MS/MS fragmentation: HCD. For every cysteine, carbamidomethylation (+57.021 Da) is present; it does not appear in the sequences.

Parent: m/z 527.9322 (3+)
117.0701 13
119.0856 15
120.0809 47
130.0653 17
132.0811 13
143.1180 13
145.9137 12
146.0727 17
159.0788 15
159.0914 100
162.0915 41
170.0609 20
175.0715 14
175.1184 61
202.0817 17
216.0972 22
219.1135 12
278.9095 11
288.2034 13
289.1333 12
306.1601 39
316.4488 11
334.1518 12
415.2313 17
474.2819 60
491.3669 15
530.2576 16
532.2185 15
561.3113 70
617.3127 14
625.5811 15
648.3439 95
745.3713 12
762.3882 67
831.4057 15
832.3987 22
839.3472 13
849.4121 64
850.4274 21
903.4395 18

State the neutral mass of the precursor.
By the relation M = (m/z − 1.00728) × 3, M is 1580.775 Da.

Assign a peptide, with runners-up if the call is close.
WFSAGLASNSSWLR
How sure: 99%

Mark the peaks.
ion	m/z
W immonium	159.0914
y5	648.3439
y4	561.3113
y6	762.3882
y7	849.4121
y1	175.1184
y3	474.2819
F immonium	120.0809
a2	306.1601
int SAG	216.0972
y7-NH3	832.3987
y8-NH3	903.4395
int SN	202.0817
y7-H2O	831.4057
int SS	175.0715
y2	288.2034
y6-NH3	745.3713
b2	334.1518

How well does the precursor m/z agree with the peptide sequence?
The calculated m/z equals 527.9318; accordingly, the error equals +0.8 ppm.